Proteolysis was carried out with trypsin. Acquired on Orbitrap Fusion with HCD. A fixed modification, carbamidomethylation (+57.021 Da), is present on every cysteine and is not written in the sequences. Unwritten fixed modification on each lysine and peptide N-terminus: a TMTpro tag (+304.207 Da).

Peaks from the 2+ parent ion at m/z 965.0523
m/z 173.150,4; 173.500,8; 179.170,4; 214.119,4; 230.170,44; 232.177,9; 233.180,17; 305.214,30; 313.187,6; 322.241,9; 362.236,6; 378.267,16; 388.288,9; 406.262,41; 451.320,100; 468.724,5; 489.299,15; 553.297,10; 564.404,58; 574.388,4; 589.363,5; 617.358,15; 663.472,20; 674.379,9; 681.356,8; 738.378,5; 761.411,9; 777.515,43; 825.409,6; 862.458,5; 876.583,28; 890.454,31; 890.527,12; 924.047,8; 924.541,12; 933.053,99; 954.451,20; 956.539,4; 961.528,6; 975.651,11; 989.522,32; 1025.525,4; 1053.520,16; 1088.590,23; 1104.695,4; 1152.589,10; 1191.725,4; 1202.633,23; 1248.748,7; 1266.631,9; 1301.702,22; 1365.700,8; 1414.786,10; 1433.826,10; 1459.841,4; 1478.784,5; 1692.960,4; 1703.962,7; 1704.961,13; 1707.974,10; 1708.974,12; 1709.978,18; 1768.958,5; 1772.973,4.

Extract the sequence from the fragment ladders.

The precursor appears at m/z 965.0523 with charge 2+; its neutral mass is 1928.090 Da.

y ions in order from the C-terminus, measured from water plus a proton (19.018):
y1 451.320: +432.302 = K(+304.21)
y2 564.404: +113.084 = L/I
y3 663.472: +99.068 = V
y4 777.515: +114.043 = N
y5 876.583: +99.068 = V
y6 975.651: +99.068 = V
y7 1104.695: +129.044 = E
y8 1191.725: +87.030 = S
y9 1248.748: +57.023 = G
From the last y ion up to MH+: 680.35 = a gap that this step does not resolve

b series from the N-terminal end, starting value H+ (1.007):
b1 406.262: +405.255 = T with the terminal +304.21
b2 553.297: +147.035 = M(+15.99)
b3 681.356: +128.059 = Q
b4 738.378: +57.022 = G
b5 825.409: +87.031 = S
b6 954.451: +129.042 = E
b7 1053.520: +99.069 = V
b8 1152.589: +99.069 = V
b9 1266.631: +114.042 = N
b10 1365.700: +99.069 = V
b11 1478.784: +113.084 = L/I
MH+ - H2O - last b ion: 432.30 = K(+304.21)

The spectrum is assigned to TM(ox)QGSEVVNVLK, calculated mass 1928.090 Da. The steps do not tell L from I, so the letters chosen there are not shown by the ladders.

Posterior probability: 99%
Ions assigned:
  451.32 y1
  564.40 y2
  663.47 y3
  777.52 y4
  876.58 y5
  975.65 y6
  1104.70 y7
  1191.73 y8
  1248.75 y9
  406.26 b1
  553.30 b2
  681.36 b3
  738.38 b4
  825.41 b5
  954.45 b6
  1053.52 b7
  1152.59 b8
  1266.63 b9
  1365.70 b10
  1478.78 b11
  1459.84 y11-64
  489.30 b2-64
  617.36 b3-64
  674.38 b4-64
  761.41 b5-64
  890.45 b6-64
  989.52 b7-64
  1088.59 b8-64
  1202.63 b9-64
  1301.70 b10-64
  1414.79 b11-64
  378.27 a1
  1025.53 a7
  933.05 parent-64^2+
  956.54 parent-17^2+
  214.12 internal VN
  313.19 internal VVN
  305.21 cleaved tag